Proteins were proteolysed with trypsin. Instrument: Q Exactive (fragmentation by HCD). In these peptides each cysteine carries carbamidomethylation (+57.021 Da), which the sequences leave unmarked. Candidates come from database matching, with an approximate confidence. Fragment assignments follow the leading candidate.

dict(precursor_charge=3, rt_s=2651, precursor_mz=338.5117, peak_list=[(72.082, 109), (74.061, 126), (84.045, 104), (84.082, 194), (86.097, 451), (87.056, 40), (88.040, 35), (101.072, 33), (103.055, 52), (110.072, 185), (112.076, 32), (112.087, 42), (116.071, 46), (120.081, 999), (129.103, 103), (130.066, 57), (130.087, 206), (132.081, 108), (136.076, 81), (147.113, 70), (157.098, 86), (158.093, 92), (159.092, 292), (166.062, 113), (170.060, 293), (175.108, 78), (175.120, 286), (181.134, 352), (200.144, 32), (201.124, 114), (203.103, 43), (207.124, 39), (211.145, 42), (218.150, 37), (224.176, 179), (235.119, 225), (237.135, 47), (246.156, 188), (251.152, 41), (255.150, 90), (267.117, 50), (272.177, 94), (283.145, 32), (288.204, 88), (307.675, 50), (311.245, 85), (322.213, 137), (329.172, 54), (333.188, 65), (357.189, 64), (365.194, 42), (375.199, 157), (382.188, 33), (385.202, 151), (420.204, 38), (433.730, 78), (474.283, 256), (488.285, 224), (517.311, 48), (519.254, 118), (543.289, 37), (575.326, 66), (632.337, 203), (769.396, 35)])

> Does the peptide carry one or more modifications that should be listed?
Negative.

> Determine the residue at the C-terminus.
Residue: arginine (R).

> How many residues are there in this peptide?
Length: 8 residues.

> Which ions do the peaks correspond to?
120.081 immonium F, 86.097 immonium L/I, 175.120 y1, 632.337 y5, 110.072 immonium H, 385.202 y6++, 519.254 y4, 84.045 immonium E-H2O, 158.093 y1-NH3, 433.730 y7++, 112.087 immonium R-NH3, 420.204 b7++, 769.396 y6, 101.072 immonium Q, 382.188 b3

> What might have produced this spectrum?
FPHLSQER (99%)